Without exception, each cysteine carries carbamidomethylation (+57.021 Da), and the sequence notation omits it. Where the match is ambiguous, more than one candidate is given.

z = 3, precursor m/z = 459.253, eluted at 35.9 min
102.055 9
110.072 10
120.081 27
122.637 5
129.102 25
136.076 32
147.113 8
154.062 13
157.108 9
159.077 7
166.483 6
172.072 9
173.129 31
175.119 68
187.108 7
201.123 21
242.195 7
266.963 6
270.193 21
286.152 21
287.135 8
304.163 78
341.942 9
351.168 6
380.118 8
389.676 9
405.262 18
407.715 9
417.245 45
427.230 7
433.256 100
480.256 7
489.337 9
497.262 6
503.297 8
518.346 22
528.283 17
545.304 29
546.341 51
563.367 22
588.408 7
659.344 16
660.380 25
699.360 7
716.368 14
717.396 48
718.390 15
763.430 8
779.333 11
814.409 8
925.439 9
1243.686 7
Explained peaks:
imm E 102.055
imm Y 136.076
y1-H2O 157.108
int NG 172.072
y1 175.119
a2 242.195
b2 270.193
y2-H2O 286.152
y2-NH3 287.135
y2 304.163
a3 405.262
b7-NH3++ 407.715
y3 417.245
b3 433.256
b8++ 480.256
a4 518.346
y4-NH3 528.283
y4 545.304
b4 546.341
y5 659.344
b5 660.380
y6 716.368
b6 717.396
b7-NH3 814.409
Match: RLYLNGNQIER
Estimated confidence: high, 99%
Other candidates: nothing close
Modifications: none | Formula: C59H98N20O18 | Theoretical neutral mass: 1374.7368 Da | Share of listed intensity explained: 68% | Bond coverage: 9 of 10 | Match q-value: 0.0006 | Observed mass: 1374.737 Da

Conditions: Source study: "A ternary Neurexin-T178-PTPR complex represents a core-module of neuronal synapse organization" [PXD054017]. Species in the dataset: Mus musculus and Rattus norvegicus. The sample: genotype: T178B knockdown (shRNA); treatment: affinity purification with anti-PTPRS; method: Q Exactive HF-X, HCD top25. The digestion used trypsin.